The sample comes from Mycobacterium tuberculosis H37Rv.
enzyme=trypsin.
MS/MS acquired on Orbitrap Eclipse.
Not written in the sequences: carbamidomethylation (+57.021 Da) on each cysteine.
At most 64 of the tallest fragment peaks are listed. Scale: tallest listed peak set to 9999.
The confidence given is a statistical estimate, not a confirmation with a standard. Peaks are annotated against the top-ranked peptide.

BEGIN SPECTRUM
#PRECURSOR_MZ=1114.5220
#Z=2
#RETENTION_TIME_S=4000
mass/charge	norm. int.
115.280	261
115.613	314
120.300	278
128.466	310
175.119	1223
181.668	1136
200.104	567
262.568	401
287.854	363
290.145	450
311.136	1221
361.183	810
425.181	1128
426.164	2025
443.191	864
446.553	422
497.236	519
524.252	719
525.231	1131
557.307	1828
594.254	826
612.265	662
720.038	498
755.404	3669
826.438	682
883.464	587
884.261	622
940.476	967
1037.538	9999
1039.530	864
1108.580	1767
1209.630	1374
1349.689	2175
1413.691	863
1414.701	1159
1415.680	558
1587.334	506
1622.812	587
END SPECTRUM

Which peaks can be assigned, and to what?
y1: 175.119
b2: 200.104
y2: 290.145
b3-NH3: 311.136
y3: 361.183
b4-H2O: 425.181
b4-NH3: 426.164
b4: 443.191
b5-H2O: 524.252
b5-NH3: 525.231
y5: 557.307
b6-NH3: 612.265
y7: 755.404
y8: 826.438
y9: 883.464
y10: 940.476
y11: 1037.538
y12: 1108.580
y13: 1209.630
y15-CH4SO: 1349.689
y15: 1413.691
y15 13C: 1414.701

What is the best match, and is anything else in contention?
QAQDVSWGM(ox)TAPGGAPTPVADR
Estimated confidence: near certain

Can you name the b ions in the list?
b2 and b4.

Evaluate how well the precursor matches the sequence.
Calc. m/z 1114.5237, error -1.5 ppm.

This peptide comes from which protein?
Conserved protein (Rv0831c, O53842), residues 52 to 73.

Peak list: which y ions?
y1, y2, y3, y5, y7, y8, y9, y10, y11, y12, y13 and y15.